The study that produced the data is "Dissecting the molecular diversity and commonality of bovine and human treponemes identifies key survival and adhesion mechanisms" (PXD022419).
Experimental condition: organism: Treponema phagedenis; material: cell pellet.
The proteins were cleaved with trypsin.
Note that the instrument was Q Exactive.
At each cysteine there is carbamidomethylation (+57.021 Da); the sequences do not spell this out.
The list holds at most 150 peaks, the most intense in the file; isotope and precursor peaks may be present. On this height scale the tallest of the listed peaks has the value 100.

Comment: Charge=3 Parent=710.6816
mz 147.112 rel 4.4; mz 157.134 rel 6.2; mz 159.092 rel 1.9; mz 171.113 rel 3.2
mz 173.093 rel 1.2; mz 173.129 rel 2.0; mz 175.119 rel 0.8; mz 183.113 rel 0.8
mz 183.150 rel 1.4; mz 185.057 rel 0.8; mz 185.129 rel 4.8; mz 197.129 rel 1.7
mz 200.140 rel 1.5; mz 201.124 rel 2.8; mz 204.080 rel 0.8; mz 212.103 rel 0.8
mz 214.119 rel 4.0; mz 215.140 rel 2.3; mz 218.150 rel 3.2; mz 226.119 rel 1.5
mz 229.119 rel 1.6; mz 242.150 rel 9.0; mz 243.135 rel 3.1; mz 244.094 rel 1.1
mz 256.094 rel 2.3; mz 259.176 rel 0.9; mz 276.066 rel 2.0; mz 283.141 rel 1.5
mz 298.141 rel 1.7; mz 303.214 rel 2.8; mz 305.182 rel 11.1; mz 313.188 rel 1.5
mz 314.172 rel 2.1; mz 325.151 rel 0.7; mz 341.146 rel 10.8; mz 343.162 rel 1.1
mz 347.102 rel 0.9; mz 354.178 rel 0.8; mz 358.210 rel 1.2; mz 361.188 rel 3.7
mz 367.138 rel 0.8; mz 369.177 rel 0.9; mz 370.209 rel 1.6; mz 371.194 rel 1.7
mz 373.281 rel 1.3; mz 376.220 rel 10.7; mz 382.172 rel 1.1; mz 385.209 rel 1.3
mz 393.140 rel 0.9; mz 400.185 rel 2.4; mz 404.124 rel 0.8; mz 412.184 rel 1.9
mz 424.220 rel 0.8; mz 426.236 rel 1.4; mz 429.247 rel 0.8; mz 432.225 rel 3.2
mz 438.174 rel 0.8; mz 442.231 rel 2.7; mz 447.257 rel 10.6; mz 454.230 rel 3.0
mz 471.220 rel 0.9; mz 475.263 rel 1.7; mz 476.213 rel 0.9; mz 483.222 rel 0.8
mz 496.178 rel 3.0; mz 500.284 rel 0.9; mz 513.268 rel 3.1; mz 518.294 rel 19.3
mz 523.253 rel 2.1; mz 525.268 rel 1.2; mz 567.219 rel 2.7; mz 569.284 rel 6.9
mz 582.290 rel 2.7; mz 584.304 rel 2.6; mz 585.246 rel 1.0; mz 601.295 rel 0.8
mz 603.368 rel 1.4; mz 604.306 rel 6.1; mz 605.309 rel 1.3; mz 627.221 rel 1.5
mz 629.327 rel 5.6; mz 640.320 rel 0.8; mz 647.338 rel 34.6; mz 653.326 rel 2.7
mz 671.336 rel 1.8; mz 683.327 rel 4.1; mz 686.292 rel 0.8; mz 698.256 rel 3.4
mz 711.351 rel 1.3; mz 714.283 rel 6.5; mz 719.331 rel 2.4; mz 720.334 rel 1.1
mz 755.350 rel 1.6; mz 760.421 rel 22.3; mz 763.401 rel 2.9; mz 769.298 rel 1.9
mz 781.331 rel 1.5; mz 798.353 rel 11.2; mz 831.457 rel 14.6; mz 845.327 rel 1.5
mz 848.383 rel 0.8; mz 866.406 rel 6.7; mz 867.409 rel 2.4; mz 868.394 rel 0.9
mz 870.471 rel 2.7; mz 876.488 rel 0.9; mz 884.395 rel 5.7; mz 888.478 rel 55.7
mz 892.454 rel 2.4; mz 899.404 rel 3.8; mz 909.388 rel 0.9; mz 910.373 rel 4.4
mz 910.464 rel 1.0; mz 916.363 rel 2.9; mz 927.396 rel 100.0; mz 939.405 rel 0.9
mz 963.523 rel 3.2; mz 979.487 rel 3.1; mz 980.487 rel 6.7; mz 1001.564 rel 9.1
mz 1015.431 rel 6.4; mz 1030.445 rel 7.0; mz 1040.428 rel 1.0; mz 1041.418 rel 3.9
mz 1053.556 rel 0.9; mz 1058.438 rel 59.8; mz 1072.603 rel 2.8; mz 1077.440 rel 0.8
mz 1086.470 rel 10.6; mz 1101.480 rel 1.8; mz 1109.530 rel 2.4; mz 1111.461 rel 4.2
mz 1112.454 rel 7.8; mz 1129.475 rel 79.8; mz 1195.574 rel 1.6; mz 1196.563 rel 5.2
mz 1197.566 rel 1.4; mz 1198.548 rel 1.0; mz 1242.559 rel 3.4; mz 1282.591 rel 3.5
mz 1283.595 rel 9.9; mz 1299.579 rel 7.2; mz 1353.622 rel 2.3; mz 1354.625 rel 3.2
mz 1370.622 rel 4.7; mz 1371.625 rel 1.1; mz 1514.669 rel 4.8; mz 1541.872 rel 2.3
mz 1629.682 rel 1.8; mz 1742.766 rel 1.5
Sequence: [Carbamyl]-GIFAHNDEMALGAIEAAASAK
Confidence: 0.85
Mods: carbamylation on the N-terminus; Monoisotopic mass: 2129.0212 Da; Mass error: +0.9 ppm; Matched intensity: 73%; Bonds covered: 19 of 20; Precursor neutral mass: 2129.023 Da
Peak identities: 927.396 (b8), 1129.475 (b10), 1058.438 (b9), 888.478 (y10), 647.338 (y7), 760.421 (y8), 518.294 (y6), 831.457 (y9), 798.353 (b7), 305.182 (y3), 376.220 (y4), 447.257 (y5), 1001.564 (y11), 242.150 (int ALG), 1112.454 (b10-17), 1299.579 (b12), 1030.445 (a9), 569.284 (b5), 157.134 (int AL-28), 629.327 (y7-18), 185.129 (int AL), 1370.622 (b13), 147.112 (y1), 910.373 (b8-17), 1111.461 (b10-18), 683.327 (b6), 214.119 (b2), 1041.418 (b9-17), 899.404 (a8), 361.188 (b3), 1242.559 (b11), 218.150 (y2), 432.225 (b4), 171.113 (int LG), 243.135 (int IE), 496.178 (int HNDE), 201.124 (y2-17), 1072.603 (y12), 870.471 (y10-18), 215.140 (int IE-28), 314.172 (int AIE), 1101.480 (a10), 371.194 (int GAIE), 200.140 (y2-18), 781.331 (b7-17), 313.188 (int ALGA), 385.209 (int AIEA), 358.210 (y4-18), 343.162 (int EAAA), 1371.625 (b13+i), 1040.428 (b9-18), 909.388 (b8-18), 500.284 (y6-18), 367.138 (int HND), 429.247 (y5-18), 438.174 (int AHND)